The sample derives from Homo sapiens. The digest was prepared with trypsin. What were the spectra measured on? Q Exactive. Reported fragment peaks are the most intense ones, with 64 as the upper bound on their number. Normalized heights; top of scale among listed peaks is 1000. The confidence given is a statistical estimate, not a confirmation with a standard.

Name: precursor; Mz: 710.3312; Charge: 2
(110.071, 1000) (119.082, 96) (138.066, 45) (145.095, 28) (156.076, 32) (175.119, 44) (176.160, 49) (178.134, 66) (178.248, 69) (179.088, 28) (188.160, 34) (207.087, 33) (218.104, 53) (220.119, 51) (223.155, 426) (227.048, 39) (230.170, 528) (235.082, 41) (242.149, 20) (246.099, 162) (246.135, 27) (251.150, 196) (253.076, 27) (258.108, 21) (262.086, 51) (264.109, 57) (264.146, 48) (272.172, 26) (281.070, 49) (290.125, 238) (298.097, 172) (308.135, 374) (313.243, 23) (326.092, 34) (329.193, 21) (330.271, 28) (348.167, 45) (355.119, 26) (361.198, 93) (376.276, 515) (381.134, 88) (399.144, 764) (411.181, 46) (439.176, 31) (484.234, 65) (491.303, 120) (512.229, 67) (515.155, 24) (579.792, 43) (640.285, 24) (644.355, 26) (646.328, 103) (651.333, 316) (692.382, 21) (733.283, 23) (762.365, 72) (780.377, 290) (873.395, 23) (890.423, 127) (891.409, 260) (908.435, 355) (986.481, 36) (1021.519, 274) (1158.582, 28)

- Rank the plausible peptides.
  1. TC(+57.02)HIQEC(+57.02)DK(+229.16) - 99%

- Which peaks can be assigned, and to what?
  110.071 is imm H, 399.144 is b3, 230.170 is cleaved tag, 376.276 is y1, 223.155 is internal HI-28, 908.435 is y5, 651.333 is y3, 780.377 is y4, 1021.519 is y6, 891.409 is y5-17, 251.150 is internal HI, 298.097 is internal C(+57.02)H, 890.423 is y5-18, 491.303 is y2, 381.134 is b3-18, 762.365 is y4-18, 512.229 is b4, 484.234 is a4, 262.086 is b2, 411.181 is internal C(+57.02)HI, 579.792 is y7(2+), 1158.582 is y7, 640.285 is b5, 258.108 is internal QE, 242.149 is internal IQ